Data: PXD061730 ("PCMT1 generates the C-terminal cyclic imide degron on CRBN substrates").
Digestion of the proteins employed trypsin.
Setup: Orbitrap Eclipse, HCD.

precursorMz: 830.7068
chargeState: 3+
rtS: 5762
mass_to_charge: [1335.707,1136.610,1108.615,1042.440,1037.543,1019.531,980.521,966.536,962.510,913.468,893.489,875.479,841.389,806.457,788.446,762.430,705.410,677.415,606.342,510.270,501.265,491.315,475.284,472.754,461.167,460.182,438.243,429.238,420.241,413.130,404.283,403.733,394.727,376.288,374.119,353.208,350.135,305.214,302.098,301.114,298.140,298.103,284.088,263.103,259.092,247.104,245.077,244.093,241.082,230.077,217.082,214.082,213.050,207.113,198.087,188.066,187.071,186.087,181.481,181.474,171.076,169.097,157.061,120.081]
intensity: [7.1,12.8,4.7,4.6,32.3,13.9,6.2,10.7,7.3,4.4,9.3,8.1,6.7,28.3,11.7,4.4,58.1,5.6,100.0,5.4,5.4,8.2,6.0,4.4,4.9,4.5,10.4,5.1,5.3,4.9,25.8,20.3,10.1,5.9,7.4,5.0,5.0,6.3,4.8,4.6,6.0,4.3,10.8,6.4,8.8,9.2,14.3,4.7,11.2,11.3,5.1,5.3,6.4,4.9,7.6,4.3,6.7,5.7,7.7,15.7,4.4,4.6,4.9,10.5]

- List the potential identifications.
  [TMTpro]-VSDVTSSGVQSFDEEEGDANN - 99%

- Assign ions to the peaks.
  Imm-F = 120.081, internal-AN = 186.087, internal-EG = 187.071, internal-DE-CO = 217.082, y_2-NH3 = 230.077, internal-EE-H2O = 241.082, internal-GDA = 244.093, internal-DE = 245.077, y_2 = 247.104, internal-EE = 259.092, internal-FD = 263.103, internal-EGD-H2O = 284.088, y_3-NH3 = 301.114, internal-EGD = 302.098, tag ion = 305.214, internal-SFD = 350.135, internal-DEE = 374.119, a_1 = 376.288, b_1 = 404.283, b_2 = 491.315, b_3 = 606.342, a_4 = 677.415, b_4 = 705.410, b_5-H2O = 788.446, b_5 = 806.457, b_6-H2O = 875.479, b_6 = 893.489, b_7-H2O = 962.510, b_7 = 980.521, b_8-H2O = 1019.531, b_8 = 1037.543, a_9 = 1108.615, b_9 = 1136.610

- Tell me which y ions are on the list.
  y2.